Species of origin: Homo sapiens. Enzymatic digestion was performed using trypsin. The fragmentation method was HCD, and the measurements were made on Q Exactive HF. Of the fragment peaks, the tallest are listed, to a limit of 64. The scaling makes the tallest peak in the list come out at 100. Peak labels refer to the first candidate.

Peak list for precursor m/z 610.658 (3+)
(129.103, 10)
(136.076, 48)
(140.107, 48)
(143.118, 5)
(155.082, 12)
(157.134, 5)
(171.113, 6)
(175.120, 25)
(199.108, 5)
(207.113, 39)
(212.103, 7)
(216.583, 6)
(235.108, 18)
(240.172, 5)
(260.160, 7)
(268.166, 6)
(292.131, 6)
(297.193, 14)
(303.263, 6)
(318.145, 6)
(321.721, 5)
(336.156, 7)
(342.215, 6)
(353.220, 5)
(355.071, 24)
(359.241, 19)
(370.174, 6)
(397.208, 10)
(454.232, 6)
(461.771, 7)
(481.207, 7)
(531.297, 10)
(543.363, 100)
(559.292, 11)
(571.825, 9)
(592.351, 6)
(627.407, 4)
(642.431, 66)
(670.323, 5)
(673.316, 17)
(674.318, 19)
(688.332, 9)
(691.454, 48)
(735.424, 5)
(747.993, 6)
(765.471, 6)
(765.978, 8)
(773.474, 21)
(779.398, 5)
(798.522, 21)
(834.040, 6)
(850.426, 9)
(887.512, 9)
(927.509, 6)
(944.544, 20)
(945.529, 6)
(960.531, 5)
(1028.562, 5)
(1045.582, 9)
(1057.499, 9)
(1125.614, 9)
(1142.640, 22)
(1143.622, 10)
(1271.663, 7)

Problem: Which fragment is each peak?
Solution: 175.12 = y1 +R, 359.24 = y2 +K[Propionyl], 543.36 = y3 +K[Propionyl], 642.43 = y4 +V, 321.72 = y4(2+), 773.47 = y5 +M, 887.51 = y6 +N, 944.54 = y7 +G, 1045.58 = y8 +T, 1142.64 = y9 +P, 571.83 = y9(2+), 235.11 = b2 +AY, 292.13 = b3 +G, 559.29 = b6 +PGI, 688.33 = b7 +E, 1057.50 = b11, 342.22 = y2-NH3, 927.51 = y7-NH3, 1028.56 = y8-NH3, 1125.61 = y9-NH3, 670.32 = b7-H2O, 207.11 = a2, 531.30 = a6, 143.12 = GI-CO internal, 155.08 = GP internal, 171.11 = GI internal, 199.11 = PT internal, 212.10 = GPG internal, 268.17 = PGI internal, 318.15 = YGP internal, 370.17 = PTGN internal, 397.21 = PGIE internal, 136.08 = Imm-Y

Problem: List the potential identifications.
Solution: AYGPGIEPTGNMVK[Propionyl]K[Propionyl]R
Confidence in the match: 90%

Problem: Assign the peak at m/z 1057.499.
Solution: Identity of m/z 1057.499: b11 - the first 11 residues (AYGPGIEPTGN), charge 1+.

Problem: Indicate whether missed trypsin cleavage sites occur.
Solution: No missed cleavages.

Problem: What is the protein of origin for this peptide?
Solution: Filamin-A (FLNA, P21333), residues 286 to 301.